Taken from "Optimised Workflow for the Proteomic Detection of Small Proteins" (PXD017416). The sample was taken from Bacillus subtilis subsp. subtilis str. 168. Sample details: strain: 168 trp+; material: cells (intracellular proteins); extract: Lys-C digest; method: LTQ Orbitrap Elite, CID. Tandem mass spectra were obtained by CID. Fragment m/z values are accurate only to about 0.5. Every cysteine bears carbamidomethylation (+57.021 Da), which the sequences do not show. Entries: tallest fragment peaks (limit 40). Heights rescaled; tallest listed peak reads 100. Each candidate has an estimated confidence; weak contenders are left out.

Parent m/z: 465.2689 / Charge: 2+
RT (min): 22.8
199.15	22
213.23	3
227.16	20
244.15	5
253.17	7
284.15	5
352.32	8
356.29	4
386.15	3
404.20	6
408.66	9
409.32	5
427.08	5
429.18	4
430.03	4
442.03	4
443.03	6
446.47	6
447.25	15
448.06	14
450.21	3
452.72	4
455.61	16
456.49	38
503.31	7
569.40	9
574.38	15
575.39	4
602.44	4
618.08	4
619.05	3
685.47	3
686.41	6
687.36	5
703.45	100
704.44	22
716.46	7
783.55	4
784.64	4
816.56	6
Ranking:
* ILEAVEQK, almost certain, 99%
Modified residues: none
Molecular formula: C41H72N10O14
Bond coverage: 6 of 7
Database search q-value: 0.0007
Source protein: Cytidylate kinase (cmk, P38493)
Protein's organism: Bacillus subtilis
Fragment ions:
199.15	22 <a2+>
213.23	3 <?>
227.16	20 <b2+>
244.15	5 <?>
253.17	7 <?>
284.15	5 <?>
352.32	8 <y6++>
356.29	4 <b3+>
386.15	3 <y3-H2O+>
404.20	6 <y3+>
408.66	9 <y7++>
409.32	5 <b4-H2O+>
427.08	5 <?>
429.18	4 <?>
430.03	4 <?>
442.03	4 <?>
443.03	6 <?>
446.47	6 <?>
447.25	15 <?>
448.06	14 <?>
450.21	3 <?>
452.72	4 <?>
455.61	16 <?>
456.49	38 <precursor-H2O++>
503.31	7 <y4+>
569.40	9 <?>
574.38	15 <y5+>
575.39	4 <y5+ isotope>
602.44	4 <?>
618.08	4 <?>
619.05	3 <?>
685.47	3 <y6-H2O+>
686.41	6 <y6-NH3+>
687.36	5 <?>
703.45	100 <y6+>
704.44	22 <y6+ isotope>
716.46	7 <?>
783.55	4 <b7+>
784.64	4 <?>
816.56	6 <y7+>